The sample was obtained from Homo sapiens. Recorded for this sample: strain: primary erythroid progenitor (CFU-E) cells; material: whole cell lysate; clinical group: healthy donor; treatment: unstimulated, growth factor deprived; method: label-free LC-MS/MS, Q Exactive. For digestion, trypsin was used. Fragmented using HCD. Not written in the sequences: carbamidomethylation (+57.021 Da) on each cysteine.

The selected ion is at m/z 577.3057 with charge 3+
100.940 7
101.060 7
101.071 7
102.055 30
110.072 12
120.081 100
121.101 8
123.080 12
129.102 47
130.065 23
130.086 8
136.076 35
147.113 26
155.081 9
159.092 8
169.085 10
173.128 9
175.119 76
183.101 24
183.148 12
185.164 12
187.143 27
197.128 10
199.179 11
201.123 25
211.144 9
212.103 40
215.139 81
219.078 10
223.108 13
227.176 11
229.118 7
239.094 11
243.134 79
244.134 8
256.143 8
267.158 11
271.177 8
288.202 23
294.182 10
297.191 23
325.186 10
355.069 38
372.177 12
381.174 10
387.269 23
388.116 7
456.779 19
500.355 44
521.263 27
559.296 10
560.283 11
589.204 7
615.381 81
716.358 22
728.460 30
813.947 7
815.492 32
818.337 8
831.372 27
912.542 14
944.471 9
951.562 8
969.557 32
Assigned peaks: y1 (175.119), y2 (288.202), y3 (387.269), y4 (500.355), y5 (615.381), y6 (728.460), y7 (815.492), y8 (912.542), y8^2 (456.779), y9 (969.557), b2 (243.134), y2-17 (271.177), y9-18 (951.562), a2 (215.139), internal ELE (372.177), imm(E) (102.055)
Call: IELEEM[Oxidation]GPSLDLVLR
Confidence: 0.99
Elemental formula: C75H128N18O26S
Backbone bonds with an ion: 10 of 14
Protein: Ribosome production factor 2 homolog (RPF2, Q9H7B2)
Protein positions: 212-226
Protein's organism: Homo sapiens
Order not fixed by the main ion series: I1-E2, L3-M6